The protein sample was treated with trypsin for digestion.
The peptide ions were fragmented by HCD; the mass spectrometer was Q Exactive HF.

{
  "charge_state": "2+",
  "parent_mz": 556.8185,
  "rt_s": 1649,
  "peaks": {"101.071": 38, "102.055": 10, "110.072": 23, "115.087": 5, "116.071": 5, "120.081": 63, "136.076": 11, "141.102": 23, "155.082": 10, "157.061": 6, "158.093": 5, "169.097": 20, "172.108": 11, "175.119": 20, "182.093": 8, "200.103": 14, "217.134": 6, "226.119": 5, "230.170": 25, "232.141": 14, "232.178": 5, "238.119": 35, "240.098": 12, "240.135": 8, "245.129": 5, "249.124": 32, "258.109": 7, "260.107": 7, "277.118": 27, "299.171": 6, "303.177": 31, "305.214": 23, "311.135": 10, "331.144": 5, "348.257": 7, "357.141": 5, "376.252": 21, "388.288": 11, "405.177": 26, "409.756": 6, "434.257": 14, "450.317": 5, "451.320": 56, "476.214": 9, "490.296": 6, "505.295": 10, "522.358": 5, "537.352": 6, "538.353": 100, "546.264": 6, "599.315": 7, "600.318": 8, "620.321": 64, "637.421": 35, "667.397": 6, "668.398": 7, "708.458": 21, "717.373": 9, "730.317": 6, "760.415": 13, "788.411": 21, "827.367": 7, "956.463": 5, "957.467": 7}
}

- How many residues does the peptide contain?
  7 residues long.

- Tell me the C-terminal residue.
  It is lysine (K).

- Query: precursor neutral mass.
  The calculation (m/z − 1.00728) × 2 returns 1111.622 Da.

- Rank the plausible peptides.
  {"FEQAVSK[+304.2071]": "98%"}

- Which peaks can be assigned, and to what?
    101.07 immonium Q
  102.06 immonium E
  120.08 immonium F
  249.12 a2
  277.12 b2
  299.17 internal QAV
  305.21 cleaved tag
  405.18 b3
  409.76 y5-H2O²⁺
  451.32 y1
  476.21 b4
  538.35 y2
  637.42 y3
  708.46 y4

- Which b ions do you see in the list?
  b2, b3 and b4.

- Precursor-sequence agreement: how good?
  Compared with the calculated m/z (556.8172), the error amounts to +2.4 ppm.